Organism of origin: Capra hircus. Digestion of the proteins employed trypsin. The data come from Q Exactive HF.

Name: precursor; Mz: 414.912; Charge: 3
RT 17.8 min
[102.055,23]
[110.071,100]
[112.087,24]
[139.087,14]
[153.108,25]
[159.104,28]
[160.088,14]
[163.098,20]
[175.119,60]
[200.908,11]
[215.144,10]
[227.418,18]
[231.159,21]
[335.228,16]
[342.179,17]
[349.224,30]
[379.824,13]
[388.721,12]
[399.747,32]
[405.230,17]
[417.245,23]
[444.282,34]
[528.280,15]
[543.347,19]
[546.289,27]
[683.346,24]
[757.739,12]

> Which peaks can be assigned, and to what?
ion	m/z
y1 +R	175.119
y3 +LE	417.245
y4 +E	546.289
y5 +H	683.346
y5++	342.179
b1++ +[+304.2054]-R	231.159
b3++ +VH	349.224
y4-H2O	528.280
b4-NH3++	405.230
imm E	102.055
imm H	110.071
imm R-NH3	112.087

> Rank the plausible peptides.
[+304.2054]-RVHELER
Estimated probability: 0.98

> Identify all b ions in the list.
b1 and b3.

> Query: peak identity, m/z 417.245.
The annotation at m/z 417.245 is y3, which stands for the last 3 residues (LER), charge 1+.

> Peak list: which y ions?
y1, y3, y4 and y5.